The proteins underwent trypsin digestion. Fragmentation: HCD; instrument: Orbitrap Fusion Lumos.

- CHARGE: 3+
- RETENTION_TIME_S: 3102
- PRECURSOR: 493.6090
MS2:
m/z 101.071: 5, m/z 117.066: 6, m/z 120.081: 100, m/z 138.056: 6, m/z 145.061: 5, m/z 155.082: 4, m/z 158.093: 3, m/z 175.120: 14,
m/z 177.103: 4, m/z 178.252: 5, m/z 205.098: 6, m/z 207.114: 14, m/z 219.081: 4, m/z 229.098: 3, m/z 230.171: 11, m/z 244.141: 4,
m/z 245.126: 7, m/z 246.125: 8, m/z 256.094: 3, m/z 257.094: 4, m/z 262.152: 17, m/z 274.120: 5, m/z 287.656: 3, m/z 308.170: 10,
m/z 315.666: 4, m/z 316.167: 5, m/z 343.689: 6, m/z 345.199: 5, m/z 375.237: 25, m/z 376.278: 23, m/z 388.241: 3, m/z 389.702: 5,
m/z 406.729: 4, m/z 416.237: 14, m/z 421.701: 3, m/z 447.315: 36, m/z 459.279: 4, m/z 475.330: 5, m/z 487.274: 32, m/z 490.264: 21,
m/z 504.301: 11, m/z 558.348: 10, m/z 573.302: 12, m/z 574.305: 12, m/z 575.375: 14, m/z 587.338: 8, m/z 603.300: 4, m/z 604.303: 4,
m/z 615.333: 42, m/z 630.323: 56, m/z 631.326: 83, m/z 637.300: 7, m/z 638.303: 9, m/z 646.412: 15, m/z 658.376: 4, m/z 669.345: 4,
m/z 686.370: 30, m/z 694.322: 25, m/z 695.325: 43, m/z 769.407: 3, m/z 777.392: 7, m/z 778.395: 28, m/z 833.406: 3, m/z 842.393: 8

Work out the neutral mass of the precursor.
1477.805 Da, i.e. (m/z − 1.00728) × 3.

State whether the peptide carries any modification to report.
Yes, namely a TMT 6/10/11-plex tag on the N-terminus, oxidation on M6 and a TMT 6/10/11-plex tag on K10.

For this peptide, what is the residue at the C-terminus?
That is lysine (K).

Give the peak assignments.
376.278 is y1 +K[TMT6plex]; 447.315 is y2 +A; 575.375 is y3 +Q; 646.412 is y4 +A; 345.199 is b1 +[TMT6plex]-D; 416.237 is b2 +A; 487.274 is b3 +A; 615.333 is b4 +Q; 686.370 is b5 +A; 833.406 is b6 +M[Oxidation]; 558.348 is y3-NH3; 669.345 is b5-NH3; 769.407 is b6-CH4SO; 388.241 is a2; 459.279 is a3; 587.338 is a4; 658.376 is a5; 101.071 is Q immonium; 230.171 is tag ion

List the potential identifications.
[TMT6plex]-DAAQAM[Oxidation]AQAK[TMT6plex] (99%)